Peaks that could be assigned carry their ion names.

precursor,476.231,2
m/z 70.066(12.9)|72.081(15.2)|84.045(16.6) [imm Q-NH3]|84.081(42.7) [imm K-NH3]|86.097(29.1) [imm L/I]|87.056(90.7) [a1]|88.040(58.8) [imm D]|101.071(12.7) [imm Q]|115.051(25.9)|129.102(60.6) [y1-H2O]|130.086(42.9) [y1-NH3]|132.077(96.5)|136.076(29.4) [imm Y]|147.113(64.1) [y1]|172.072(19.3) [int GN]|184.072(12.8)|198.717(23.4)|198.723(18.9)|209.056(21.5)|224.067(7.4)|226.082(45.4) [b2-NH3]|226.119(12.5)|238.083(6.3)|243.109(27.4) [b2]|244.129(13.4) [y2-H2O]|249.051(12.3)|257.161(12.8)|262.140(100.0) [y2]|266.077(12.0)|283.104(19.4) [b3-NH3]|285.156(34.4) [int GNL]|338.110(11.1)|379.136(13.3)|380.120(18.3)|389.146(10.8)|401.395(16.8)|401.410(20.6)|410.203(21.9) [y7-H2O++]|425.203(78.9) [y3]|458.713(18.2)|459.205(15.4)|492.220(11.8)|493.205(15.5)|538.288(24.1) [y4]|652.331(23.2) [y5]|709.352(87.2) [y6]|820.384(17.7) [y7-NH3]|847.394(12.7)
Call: NQGNLYDK
Reliability: 0.99
Chemical formula: C40H62N12O15
Calculated monoisotopic mass: 950.4458 Da
Share of listed intensity explained: 68%
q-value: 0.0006
From protein: Dolichyl-diphosphooligosaccharide--protein glycosyltransferase subunit STT3B (STT3B, Q8TCJ2)
Species: Homo sapiens
Measured neutral mass: 950.447 Da

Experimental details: Sample origin: Homo sapiens. Sample details: strain: U2OS; material: cells; genotype: stable HA-RelA expression; treatment: vehicle (DMSO); dose: 0.1% DMSO; time: 120 min; medium: DMEM with 10% FBS; extract: anti-HA RelA immunoprecipitation, TiO2 phosphopeptide enrichment. Protease: trypsin. Spectra from Q Exactive HF, fragmentation method HCD.